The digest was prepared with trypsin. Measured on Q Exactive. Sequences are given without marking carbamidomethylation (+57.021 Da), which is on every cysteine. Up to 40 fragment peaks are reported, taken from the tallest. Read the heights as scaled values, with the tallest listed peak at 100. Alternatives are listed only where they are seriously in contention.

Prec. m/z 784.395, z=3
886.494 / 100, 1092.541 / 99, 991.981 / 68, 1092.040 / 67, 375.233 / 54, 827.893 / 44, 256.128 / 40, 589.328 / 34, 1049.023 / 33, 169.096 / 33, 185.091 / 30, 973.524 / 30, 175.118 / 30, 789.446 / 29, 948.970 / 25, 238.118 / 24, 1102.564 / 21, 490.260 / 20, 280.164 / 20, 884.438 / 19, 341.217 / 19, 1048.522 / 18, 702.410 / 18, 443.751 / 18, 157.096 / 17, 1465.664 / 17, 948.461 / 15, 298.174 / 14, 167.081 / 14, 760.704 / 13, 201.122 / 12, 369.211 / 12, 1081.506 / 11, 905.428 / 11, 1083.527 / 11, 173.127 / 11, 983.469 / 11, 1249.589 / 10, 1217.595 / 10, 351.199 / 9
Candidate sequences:
1. APSLSQIGLGSTDESPSLVDTVR plus a sodium ion in place of a proton (+21.982 Da), site not determined - good
Labelled peaks:
| m/z | ion |
|---|---|
| 157.096 | internal-PS-CO |
| 167.081 | internal-PS-H2O |
| 169.096 | b2 |
| 173.127 | internal-SL-CO |
| 175.118 | y1 |
| 185.091 | internal-PS |
| 201.122 | internal-SL |
| 238.118 | b3-H2O |
| 256.128 | b3 |
| 280.164 | internal-PSL-H2O |
| 298.174 | internal-PSL |
| 341.217 | a4 |
| 351.199 | b4-H2O |
| 369.211 | b4 |
| 375.233 | y3 |
| 443.751 | y8^2 |
| 490.260 | y4 |
| 589.328 | y5 |
| 702.410 | y6 |
| 789.446 | y7 |
| 827.893 | y16^2 |
| 884.438 | y17^2 |
| 886.494 | y8 |
| 948.461 | y18^2 |
| 948.970 | y18^2+i |
| 973.524 | y9 |
| 983.469 | y19-NH3^2 |
| 991.981 | y19^2 |
| 1048.522 | y20^2 |
| 1049.023 | y20^2+i |
| 1083.527 | y21-NH3^2 |
| 1092.040 | y21^2 |
| 1092.541 | y21^2+i |
| 1102.564 | y10 |
| 1249.589 | b13 |
| 1465.664 | b15 |